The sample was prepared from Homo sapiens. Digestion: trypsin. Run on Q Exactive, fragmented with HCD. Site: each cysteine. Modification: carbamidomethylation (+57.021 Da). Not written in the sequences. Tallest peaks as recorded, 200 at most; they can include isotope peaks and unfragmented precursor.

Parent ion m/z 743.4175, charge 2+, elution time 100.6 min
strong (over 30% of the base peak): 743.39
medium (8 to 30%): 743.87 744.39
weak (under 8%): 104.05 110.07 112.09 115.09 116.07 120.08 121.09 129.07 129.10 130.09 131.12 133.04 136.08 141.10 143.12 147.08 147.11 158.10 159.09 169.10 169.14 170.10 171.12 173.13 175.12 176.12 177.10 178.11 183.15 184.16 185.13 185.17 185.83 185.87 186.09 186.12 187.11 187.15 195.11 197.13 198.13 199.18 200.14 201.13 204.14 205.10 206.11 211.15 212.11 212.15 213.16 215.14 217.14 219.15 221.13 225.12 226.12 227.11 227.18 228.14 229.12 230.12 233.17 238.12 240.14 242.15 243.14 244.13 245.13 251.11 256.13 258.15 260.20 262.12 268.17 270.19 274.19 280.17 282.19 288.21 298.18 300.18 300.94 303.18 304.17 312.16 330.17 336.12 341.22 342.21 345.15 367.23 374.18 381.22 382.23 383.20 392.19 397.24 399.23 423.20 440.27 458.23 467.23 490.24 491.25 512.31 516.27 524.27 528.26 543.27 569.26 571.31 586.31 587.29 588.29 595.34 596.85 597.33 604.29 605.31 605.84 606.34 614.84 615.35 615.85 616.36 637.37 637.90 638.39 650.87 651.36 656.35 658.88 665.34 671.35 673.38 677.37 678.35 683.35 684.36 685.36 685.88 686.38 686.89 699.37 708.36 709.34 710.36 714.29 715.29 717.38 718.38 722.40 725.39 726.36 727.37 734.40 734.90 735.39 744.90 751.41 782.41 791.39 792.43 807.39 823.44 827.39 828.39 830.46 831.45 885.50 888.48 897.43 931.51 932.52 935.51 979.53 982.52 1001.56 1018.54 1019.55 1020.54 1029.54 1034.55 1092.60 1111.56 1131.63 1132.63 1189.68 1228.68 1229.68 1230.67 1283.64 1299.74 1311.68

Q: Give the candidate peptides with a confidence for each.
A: VSAPLSTIINWER - near certain

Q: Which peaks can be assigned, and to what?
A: Imm-R-NH3 at 112.09 | y1-NH3 at 158.10 | Imm-W at 159.09 | b2-H2O at 169.10 | b2-H2O M+1 at 170.10 | y1 at 175.12 | y1 M+1 at 176.12 | b2 at 187.11 | int. SAP-H2O at 238.12 | b3-H2O at 240.14 | int. SAP at 256.13 | b3 at 258.15 | int. PLS-H2O at 280.17 | int. APL at 282.19 | int. PLS at 298.18 | y2 at 304.17 | int. PLST at 399.23 | y3 at 490.24 | y3 M+1 at 491.25 | y4 at 604.29 | y10-H2O^2 at 605.84 | y10-H2O^2 M+1 at 606.34 | y10^2 at 614.84 | y12-NH3^2 at 685.36 | y5-H2O at 699.37 | y5 at 717.38 | y5 M+1 at 718.38 | precursor-H2O^2 at 734.40 | precursor-H2O^2 M+1 at 734.90 | y6 at 830.46 | y7 at 931.51 | y8 at 1018.54 | y8 M+1 at 1019.55 | y9 at 1131.63 | y9 M+1 at 1132.63 | y10 at 1228.68 | y10 M+1 at 1229.68 | y11 at 1299.74 | b12 at 1311.68

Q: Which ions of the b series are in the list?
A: b2, b3 and b12.

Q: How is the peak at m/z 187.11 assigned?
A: The m/z 187.11 peak is b2, meaning the first 2 residues (VS), charge 1+.